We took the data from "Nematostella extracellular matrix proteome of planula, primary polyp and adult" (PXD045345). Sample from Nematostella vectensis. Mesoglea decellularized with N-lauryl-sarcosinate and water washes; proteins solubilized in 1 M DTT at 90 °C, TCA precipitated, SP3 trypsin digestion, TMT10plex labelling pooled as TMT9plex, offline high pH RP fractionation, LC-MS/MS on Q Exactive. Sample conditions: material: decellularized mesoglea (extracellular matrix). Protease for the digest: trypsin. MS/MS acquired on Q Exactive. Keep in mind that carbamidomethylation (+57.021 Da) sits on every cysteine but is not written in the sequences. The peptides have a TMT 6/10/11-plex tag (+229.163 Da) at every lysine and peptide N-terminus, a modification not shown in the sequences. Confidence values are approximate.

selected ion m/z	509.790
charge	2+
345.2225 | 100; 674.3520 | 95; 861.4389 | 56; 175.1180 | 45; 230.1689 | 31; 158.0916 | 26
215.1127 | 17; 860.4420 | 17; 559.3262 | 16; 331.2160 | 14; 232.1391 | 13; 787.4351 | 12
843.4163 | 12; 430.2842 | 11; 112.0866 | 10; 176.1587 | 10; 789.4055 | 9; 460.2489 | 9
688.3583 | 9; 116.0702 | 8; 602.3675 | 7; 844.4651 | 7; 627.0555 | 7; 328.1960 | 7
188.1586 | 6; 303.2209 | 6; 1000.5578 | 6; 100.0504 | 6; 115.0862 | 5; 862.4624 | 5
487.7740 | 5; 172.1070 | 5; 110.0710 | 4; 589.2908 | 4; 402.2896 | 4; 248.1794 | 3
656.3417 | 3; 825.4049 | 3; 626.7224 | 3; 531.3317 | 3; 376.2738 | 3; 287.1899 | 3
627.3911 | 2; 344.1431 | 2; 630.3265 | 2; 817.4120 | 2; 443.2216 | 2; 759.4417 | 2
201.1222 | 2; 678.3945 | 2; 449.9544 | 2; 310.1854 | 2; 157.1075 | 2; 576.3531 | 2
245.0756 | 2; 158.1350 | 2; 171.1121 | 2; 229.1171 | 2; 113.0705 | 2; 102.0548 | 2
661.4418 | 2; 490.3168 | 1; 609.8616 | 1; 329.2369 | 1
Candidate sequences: {"LSEVEGR": "60%", "SLEDVAR": "5%"}
Ions assigned (first sequence): immonium E (102.05) | immonium R-17 (112.09) | y1-18 (157.11) | y1-17 (158.09) | y1 (175.12) | y2-17 (215.11) | whole tag (230.17) | y2 (232.14) | a2 (402.29) | b2 (430.28) | y4-17 (443.22) | y4 (460.25) | a3 (531.33) | b3 (559.33) | y5 (589.29) | a5 (759.44) | b5 (787.44)